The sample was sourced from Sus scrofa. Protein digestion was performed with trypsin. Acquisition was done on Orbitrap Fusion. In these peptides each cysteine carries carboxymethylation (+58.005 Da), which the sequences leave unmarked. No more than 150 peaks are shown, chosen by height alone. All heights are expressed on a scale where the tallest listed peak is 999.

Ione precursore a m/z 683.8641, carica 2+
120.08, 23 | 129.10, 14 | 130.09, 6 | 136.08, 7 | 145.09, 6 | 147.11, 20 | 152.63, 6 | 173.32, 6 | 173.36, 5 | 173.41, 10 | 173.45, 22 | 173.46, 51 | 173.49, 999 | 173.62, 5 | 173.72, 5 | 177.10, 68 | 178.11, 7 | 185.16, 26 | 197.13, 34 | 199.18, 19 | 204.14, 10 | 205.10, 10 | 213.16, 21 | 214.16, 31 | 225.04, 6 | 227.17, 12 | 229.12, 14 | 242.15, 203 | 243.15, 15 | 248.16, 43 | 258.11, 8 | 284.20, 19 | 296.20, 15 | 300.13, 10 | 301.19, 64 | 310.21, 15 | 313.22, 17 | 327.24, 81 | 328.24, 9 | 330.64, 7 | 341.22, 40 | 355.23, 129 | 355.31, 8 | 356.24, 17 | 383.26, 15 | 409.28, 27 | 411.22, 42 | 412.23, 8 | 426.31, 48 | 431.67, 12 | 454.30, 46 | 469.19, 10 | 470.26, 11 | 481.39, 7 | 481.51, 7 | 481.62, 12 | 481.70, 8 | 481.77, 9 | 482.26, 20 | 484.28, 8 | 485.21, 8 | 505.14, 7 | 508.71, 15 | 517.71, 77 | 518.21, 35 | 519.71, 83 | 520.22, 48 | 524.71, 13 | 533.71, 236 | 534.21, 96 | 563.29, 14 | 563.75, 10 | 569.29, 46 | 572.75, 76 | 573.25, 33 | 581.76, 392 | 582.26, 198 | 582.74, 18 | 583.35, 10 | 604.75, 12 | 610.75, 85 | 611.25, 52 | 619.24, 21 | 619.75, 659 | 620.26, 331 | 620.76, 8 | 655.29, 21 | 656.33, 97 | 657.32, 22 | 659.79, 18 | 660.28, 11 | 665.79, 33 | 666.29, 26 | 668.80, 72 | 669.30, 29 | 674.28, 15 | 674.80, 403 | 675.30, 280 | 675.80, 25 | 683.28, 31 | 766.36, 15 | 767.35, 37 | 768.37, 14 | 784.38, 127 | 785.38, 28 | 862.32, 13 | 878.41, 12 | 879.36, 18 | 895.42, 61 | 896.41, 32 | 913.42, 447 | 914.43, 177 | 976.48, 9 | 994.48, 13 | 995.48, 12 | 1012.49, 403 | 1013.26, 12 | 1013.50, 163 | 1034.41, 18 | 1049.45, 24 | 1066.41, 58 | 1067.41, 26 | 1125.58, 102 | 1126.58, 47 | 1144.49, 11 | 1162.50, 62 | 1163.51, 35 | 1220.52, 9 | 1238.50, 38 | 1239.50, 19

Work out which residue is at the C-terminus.
Lysine (K).

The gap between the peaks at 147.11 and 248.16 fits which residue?
The two peaks differ by 101.05; this matches threonine (T), residue mass 101.05.

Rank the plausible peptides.
AGLLVEQSSAYTK (confidence 99%)

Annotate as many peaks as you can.
147.11  y_1
248.16  y_2
411.22  y_3
482.26  y_4
569.29  y_5
656.33  y_6
784.38  y_7
913.42  y_8
1012.49  y_9
1125.58  y_10
563.29  y_10 2+
242.15  b_3
355.23  b_4
454.30  b_5
583.35  b_6
129.10  y_1-H2O
130.09  y_1-NH3
767.35  y_7-NH3
895.42  y_8-H2O
994.48  y_9-H2O
214.16  a_3
327.24  a_4
426.31  a_5
284.20  internal GLL
383.26  internal GLLV
470.26  internal LVEQ
136.08  immonium Y
243.15  b_3 isotope
328.24  a_4 isotope
356.24  b_4 isotope
412.23  y_3 isotope
657.32  y_6 isotope
768.37  y_7-NH3 isotope
785.38  y_7 isotope
914.43  y_8 isotope
1013.50  y_9 isotope
1126.58  y_10 isotope

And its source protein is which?
Mucin 5B, oligomeric mucus/gel-forming (MUC5B, A0A8W4FBP7), residues 111 to 123.

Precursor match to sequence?
That is an error of -0.3 ppm, since the calculated m/z is 683.8643.

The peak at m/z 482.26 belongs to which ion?
The peak at m/z 482.26 is the ion y_4, which here means the last 4 residues (AYTK), charge 1+.